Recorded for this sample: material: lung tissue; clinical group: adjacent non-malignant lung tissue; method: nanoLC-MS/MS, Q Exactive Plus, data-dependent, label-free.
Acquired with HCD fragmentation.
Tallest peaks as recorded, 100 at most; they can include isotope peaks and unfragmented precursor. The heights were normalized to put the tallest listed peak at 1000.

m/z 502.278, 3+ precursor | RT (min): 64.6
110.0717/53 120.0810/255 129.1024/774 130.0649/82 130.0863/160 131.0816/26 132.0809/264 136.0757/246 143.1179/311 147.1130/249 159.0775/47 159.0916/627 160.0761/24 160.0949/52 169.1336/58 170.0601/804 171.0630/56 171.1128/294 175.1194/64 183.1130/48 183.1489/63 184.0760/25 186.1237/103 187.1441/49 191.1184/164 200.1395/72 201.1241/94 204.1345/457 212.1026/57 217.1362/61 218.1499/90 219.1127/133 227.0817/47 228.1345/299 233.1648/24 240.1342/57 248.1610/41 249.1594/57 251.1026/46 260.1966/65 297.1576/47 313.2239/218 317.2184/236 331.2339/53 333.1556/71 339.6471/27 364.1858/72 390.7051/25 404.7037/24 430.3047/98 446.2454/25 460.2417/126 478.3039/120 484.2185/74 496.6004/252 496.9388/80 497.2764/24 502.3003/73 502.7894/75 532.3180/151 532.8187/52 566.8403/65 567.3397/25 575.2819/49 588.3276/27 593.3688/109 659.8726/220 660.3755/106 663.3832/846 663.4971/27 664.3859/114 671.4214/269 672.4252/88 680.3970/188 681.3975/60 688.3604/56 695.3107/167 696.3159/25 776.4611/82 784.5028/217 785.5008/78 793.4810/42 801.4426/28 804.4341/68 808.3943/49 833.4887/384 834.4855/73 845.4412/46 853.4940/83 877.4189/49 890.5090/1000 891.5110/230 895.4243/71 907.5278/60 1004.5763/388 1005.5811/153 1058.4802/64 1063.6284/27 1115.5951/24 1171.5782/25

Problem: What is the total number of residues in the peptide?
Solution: 13 residues long.

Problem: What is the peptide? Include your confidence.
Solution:
* WGEKPNLSYIIGK (0.99)

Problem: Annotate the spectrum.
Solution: y1-18 (129.1024); y1-17 (130.0863); immonium Y (136.0757); IG-28 internal (143.1179); y1 (147.1130); immonium W (159.0916); immonium W isotope (160.0949); IG internal (171.1128); LS-18 internal (183.1130); y2-18 (186.1237); NL-28 internal (200.1395); LS internal (201.1241); y2 (204.1345); PN internal (212.1026); NL internal (228.1345); SY internal (251.1026); y3 (317.2184); LSY internal (364.1858); b7-17^2 (404.7037); y4 (430.3047); b4-17 (484.2185); parent-17^3 (496.6004); parent-17^3 isotope (496.9388); parent-17^3 2nd isotope (497.2764); y10^2 (566.8403); y10^2 isotope (567.3397); PNLSY internal (575.2819); y5 (593.3688); y12^2 (659.8726); y12^2 isotope (660.3755); y6 (680.3970); y6 isotope (681.3975); b6-17 (695.3107); b6-17 isotope (696.3159); y7-17 (776.4611); y7 (793.4810); b7-17 (808.3943); y8-17 (890.5090); y8-17 isotope (891.5110); b8-17 (895.4243); y8 (907.5278); y9 (1004.5763); y9 isotope (1005.5811); b10-17 (1171.5782)